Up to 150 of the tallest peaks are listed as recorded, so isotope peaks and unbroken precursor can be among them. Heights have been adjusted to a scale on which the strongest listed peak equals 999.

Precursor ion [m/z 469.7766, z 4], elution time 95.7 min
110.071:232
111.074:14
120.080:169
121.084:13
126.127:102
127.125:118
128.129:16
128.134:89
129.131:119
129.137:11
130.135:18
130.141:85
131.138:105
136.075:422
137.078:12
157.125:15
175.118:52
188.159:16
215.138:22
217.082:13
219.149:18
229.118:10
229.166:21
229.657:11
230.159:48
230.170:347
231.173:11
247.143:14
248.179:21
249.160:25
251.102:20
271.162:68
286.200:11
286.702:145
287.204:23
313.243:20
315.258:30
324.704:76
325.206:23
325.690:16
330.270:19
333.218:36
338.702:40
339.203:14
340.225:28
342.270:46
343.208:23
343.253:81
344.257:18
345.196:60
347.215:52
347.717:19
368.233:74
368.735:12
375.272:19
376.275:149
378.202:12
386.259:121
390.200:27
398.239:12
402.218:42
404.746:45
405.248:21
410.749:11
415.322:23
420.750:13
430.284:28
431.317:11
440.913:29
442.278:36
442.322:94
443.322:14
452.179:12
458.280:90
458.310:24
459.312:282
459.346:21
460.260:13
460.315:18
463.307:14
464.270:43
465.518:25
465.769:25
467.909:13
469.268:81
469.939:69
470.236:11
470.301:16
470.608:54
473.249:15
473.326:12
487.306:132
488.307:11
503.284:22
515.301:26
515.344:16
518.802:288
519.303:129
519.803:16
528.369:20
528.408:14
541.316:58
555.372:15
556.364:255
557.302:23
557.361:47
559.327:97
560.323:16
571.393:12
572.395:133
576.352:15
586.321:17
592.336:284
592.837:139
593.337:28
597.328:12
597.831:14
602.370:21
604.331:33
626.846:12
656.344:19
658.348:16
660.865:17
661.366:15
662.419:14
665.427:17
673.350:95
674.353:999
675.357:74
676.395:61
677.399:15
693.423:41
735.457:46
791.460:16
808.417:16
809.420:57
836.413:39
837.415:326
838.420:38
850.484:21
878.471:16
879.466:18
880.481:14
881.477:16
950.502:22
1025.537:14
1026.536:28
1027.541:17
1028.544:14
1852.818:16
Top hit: [TMT6plex]-LVNHFVEEFK[TMT6plex]R
P(correct): 99%
Modifications: a TMT 6/10/11-plex tag on the N-terminus and a TMT 6/10/11-plex tag on K10 | Monoisotopic mass: 1875.0772 Da | Precursor error: +0.0 ppm | Intensity explained: 39% | Cleavages seen: 8 of 10 | From protein: Heat shock protein family A (Hsp70) member 1B (LOC105260573, A0ABI7Y0D6)
Peak assignments: tag ion 230.170, y6^2 518.802, y7^2 592.336, b3 556.364, H immonium 110.071, F immonium 120.080, y7^2 isotope 592.837, y6^2 isotope 519.303, reporter ion 129.131, reporter ion 127.125, reporter ion 131.138, reporter ion 126.127, b2 442.322, reporter ion 128.134, reporter ion 130.141, b1 343.253, b4-NH3 676.395, b4^2 347.215, y1 175.118, y4^2 404.746, b4 693.423, b4-NH3^2 338.702, a1 315.258, y8^3 440.913, y7^2 2nd isotope 593.337, y3^2 340.225, precursor-NH3^4 465.518, precursor-NH3^4 isotope 465.769, y4^2 isotope 405.248, a3 528.369, b4^2 isotope 347.717, b1 isotope 344.257, reporter ion 130.135, y8^2 660.865, a4 665.427, y4-NH3 791.460, y2-NH3 515.344, y6^2 2nd isotope 519.803, reporter ion 128.129, y8^2 isotope 661.366, b4-NH3 isotope 677.399, y3-NH3 662.419, b4-NH3^2 isotope 339.203, H immonium isotope 111.074, b2 isotope 443.322, F immonium isotope 121.084, b5^2 420.750, y5-H2O^2 460.260, tag ion isotope 231.173, reporter ion 129.137

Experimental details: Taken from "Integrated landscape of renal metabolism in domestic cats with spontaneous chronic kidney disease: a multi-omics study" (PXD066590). Derived from Felis catus. Sample conditions: material: kidney cortex. The digesting enzyme was trypsin. The spectra were recorded on Orbitrap Fusion Lumos.